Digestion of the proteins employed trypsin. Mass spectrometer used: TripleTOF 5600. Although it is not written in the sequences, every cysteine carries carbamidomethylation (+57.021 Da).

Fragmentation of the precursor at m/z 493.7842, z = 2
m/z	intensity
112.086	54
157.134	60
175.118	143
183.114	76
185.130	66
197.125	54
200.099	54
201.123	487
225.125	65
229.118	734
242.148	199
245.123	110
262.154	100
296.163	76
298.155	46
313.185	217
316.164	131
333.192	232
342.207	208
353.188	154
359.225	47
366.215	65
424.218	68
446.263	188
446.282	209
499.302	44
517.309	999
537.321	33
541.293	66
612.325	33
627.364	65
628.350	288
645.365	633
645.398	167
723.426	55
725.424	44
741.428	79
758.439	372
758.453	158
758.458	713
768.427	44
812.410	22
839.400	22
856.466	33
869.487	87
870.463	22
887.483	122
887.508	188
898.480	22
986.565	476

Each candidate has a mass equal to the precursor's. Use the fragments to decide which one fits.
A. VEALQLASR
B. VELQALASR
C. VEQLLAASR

It is B, VELQALASR.

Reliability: near certain, 99%
Marked peaks: 112.086: Imm-R-NH3, 157.134: internal-AL-CO, 175.118: y1, 185.130: internal-AL, 201.123: a2, 229.118: b2, 242.148: internal-LQ, 245.123: y2-NH3, 262.154: y2, 313.185: internal-LQA, 316.164: y3-NH3, 333.192: y3, 342.207: b3, 499.302: y5-H2O, 517.309: y5, 541.293: b5, 627.364: y6-H2O, 628.350: y6-NH3, 645.365: y6, 725.424: b7, 741.428: y7-NH3, 758.453: y7, 869.487: y8-H2O, 870.463: y8-NH3, 887.483: y8, 986.565: precursor